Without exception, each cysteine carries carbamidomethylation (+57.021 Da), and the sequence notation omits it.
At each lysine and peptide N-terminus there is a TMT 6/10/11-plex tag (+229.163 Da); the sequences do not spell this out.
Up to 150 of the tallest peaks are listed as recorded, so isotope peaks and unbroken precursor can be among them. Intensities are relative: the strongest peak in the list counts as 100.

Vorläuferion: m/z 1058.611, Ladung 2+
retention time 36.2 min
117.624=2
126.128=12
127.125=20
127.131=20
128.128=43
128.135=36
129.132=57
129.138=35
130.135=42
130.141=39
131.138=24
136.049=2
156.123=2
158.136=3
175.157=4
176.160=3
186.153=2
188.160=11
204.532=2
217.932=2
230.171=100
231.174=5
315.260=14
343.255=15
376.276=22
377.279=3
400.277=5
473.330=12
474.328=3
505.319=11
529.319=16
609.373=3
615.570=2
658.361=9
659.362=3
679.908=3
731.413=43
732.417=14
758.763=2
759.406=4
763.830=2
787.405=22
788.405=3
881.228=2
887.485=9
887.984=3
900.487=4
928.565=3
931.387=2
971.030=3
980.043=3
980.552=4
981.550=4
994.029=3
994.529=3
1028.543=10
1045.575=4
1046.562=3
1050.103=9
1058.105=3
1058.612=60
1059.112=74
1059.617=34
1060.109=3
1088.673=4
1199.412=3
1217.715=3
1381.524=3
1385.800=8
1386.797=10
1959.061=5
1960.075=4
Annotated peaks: 126.128 = tag reporter; 127.125 = tag reporter; 127.131 = tag reporter; 128.128 = tag reporter; 128.135 = tag reporter; 129.132 = tag reporter; 129.138 = tag reporter; 130.135 = tag reporter; 130.141 = tag reporter; 131.138 = tag reporter; 230.171 = intact tag; 231.174 = intact tag+i; 315.260 = a1; 343.255 = b1; 376.276 = y1; 377.279 = y1+i; 400.277 = b2; 505.319 = y2; 529.319 = b3; 658.361 = b4; 659.362 = b4+i; 731.413 = y4; 732.417 = y4+i; 759.406 = a5; 787.405 = b5; 788.405 = b5+i; 887.485 = y11^2; 887.984 = y11^2+i; 900.487 = b6; 1028.543 = b7; 1050.103 = precursor-17^2; 1058.612 = precursor^2; 1059.112 = precursor^2+i; 1059.617 = precursor^2+2i; 1088.673 = y5; 1385.800 = b8; 1386.797 = b8+i
ID: IGEEEIQKPEEK (prob. 0.99)
Modifications: only the fixed ones; Theoretical neutral mass: 2115.2032 Da; From protein: Splicing factor 3A subunit 1 (Sf3a1, Q8K4Z5); Position in protein: 486-497; Taxon: Mus musculus; Observed mass: 2115.207 Da

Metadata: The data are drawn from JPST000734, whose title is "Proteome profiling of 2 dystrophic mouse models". Sampled organism(s): Mus musculus. The sample: strain: C57BL/6 background; material: tibialis anterior muscle; health: mixed: healthy and Duchenne muscular dystrophy models; time: 16 weeks of age; multiplexed genotypes: wild type, mdx, mdx52 (3 mice each); fraction: IEF fraction 40. Digest: trypsin. Tandem mass spectra were obtained on Q Exactive by means of HCD fragmentation.